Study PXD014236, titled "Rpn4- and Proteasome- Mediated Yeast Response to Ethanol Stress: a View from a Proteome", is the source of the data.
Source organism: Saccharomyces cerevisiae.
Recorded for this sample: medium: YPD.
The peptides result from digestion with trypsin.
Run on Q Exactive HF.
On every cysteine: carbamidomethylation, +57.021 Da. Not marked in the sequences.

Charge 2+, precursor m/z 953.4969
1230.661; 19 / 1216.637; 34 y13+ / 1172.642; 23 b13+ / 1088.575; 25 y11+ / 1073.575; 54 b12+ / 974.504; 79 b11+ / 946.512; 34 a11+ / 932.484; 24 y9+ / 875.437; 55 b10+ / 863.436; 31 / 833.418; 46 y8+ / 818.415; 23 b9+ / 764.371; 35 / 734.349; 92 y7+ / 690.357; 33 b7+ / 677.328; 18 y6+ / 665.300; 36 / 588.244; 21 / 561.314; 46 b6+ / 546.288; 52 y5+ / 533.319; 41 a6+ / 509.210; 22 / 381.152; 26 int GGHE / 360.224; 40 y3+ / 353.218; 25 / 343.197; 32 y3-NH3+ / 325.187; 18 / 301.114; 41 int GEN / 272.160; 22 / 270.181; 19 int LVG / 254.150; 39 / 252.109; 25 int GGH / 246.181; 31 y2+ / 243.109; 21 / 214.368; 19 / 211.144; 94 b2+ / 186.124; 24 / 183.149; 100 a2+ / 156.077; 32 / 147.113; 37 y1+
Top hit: PLVGGHEGAGVVVGMGENVK [0.99]
Modifications: none | Formula: C82H136N24O26S | Calculated monoisotopic mass: 1904.9778 Da | Bonds covered: 13 of 19 | Peptide ends: one end was not made by the enzyme